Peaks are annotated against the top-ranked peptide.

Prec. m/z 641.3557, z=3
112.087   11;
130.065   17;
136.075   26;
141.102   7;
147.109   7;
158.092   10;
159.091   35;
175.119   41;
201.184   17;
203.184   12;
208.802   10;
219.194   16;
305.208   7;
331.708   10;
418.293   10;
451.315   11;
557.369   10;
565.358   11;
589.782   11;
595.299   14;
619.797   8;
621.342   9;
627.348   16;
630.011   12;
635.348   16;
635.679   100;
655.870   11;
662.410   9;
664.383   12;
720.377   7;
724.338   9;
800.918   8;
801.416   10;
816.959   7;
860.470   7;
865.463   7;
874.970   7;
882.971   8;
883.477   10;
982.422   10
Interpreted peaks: 635.679 (precursor-NH3+++), 175.119 (y1+), 159.091 (immonium W), 635.348 (precursor-H2O+++), 595.299 (y4+), 664.383 (b8++), 655.870 (b8-NH3++), 112.087 (immonium R-NH3), 982.422 (y7+), 557.369 (b2-NH3+), 418.293 (b1+), 158.092 (y1-NH3+), 724.338 (y5+), 865.463 (b11-H2O++)
Match: (itraq8)-LRLPREEEFWSR
P(correct): 90%
Could also be: none in contention
Mods: an iTRAQ 8-plex tag on the N-terminus | Elemental formula: C80[13C]7H136N25[15N]O23 | Calculated monoisotopic mass: 1921.0477 Da | Precursor error: -1.3 ppm | Observed mass: 1921.045 Da

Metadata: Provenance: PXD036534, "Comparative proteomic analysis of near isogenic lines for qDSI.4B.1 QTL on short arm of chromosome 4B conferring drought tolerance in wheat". Organism(s): Triticum aestivum. Near-isogenic wheat lines differing at the drought tolerance QTL qDSI.4B.1 on chromosome 4BS (tolerant versus susceptible isolines) were grown under well-watered or drought stress conditions, and flag leaves were sampled 7 days after anthesis. Leaf proteomes were compared by iTRAQ 8-plex labelling to find proteins behind the tolerance, with three biological replicates. Enzyme used for proteolysis: trypsin. For these measurements the instrument was Q Exactive HF.